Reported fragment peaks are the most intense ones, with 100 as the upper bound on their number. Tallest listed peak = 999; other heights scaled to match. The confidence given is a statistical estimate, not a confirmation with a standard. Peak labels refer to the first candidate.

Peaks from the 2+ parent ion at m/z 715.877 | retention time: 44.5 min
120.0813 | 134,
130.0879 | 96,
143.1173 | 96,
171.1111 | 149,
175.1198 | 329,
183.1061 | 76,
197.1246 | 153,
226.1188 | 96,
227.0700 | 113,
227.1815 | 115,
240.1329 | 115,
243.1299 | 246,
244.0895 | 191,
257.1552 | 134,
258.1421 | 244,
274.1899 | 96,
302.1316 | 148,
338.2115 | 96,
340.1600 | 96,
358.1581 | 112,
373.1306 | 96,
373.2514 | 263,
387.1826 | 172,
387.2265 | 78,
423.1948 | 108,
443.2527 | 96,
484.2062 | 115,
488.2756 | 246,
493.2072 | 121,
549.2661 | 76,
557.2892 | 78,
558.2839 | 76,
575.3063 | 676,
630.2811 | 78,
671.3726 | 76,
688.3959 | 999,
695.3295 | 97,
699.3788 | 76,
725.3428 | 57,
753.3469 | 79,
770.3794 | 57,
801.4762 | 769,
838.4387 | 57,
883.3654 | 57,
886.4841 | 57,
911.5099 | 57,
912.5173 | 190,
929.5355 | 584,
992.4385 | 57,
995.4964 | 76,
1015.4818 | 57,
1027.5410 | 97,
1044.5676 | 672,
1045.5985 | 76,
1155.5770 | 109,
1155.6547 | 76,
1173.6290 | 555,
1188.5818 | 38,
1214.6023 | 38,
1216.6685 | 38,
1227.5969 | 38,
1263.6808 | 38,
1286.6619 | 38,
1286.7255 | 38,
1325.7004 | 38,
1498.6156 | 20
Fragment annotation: int GL-28 (143.1173) | int GL (171.1111) | y1 (175.1198) | b3-18 (240.1329) | int DQ (244.0895) | y2-17 (257.1552) | b3 (258.1421) | y2 (274.1899) | int SDV (302.1316) | int LED (358.1581) | int EDQ (373.1306) | y3 (373.2514) | b4 (387.1826) | b5-18 (484.2062) | y4 (488.2756) | y5-17 (558.2839) | y5 (575.3063) | b6 (630.2811) | y6-17 (671.3726) | y6 (688.3959) | b7-18 (725.3428) | y7 (801.4762) | b8-18 (838.4387) | y8-18 (911.5099) | y8-17 (912.5173) | y8 (929.5355) | y9-17 (1027.5410) | y9 (1044.5676) | y10-18 (1155.5770) | y10 (1173.6290) | y11 (1286.6619) | y12-18 (1325.7004)
Putative peptide: SGLEDQLLSDVVR
Probability correct: 0.99
Modified residues: none | Monoisotopic mass: 1429.7413 Da | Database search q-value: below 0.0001 | Protein: Dynein axonemal heavy chain 6 (DNAH6, G1SYH9) | Location: 3196-3208 | Species: Oryctolagus cuniculus | Residues the ladder does not order: S1-G2

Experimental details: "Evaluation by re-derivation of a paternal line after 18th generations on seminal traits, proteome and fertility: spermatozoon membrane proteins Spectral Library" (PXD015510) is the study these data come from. Sample species: Oryctolagus cuniculus cuniculus. Sample details: strain: paternal line R; material: spermatozoa. The digest was prepared with trypsin. Recorded on TripleTOF 5600.